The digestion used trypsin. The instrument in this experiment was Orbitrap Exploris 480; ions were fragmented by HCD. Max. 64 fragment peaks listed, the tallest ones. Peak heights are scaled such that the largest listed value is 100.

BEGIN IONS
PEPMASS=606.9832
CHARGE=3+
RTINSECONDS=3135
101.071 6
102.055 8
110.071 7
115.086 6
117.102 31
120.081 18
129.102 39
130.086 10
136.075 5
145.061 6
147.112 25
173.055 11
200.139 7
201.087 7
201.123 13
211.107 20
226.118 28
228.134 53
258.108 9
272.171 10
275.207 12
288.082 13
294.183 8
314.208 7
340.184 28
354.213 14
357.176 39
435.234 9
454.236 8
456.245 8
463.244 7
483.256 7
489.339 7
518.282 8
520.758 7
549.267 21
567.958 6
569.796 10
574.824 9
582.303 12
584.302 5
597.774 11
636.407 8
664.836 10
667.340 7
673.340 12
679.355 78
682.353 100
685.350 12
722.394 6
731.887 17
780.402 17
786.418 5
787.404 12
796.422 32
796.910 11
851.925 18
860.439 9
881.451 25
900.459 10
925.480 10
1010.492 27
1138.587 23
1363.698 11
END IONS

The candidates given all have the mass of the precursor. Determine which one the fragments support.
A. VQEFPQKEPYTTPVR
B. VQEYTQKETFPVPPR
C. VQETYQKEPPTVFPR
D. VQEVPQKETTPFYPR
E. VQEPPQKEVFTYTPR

Answer D: VQEVPQKETTPFYPR. Counting the matched b and y ions gives 5 for A, 6 for B, 6 for C, 17 for D and 8 for E.

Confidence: very strong
Fragment ions: 101.071 Q immonium; 102.055 E immonium; 120.081 F immonium; 136.075 Y immonium; 200.139 a2; 211.107 b2-17; 226.118 int. PQ; 228.134 b2; 258.108 int. QE; 272.171 y2; 340.184 y5^2; 354.213 int. PQK; 357.176 b3; 435.234 y3; 456.245 b4; 483.256 int. PQKE; 569.796 y9^2; 582.303 y4; 584.302 int. PQKET; 679.355 y5; 682.353 y11^2; 685.350 int. PQKETT; 731.887 y12^2; 780.402 y6; 787.404 y13-18^2; 851.925 y14-17^2; 860.439 y14^2; 881.451 y7; 1010.492 y8; 1138.587 y9; 1363.698 y11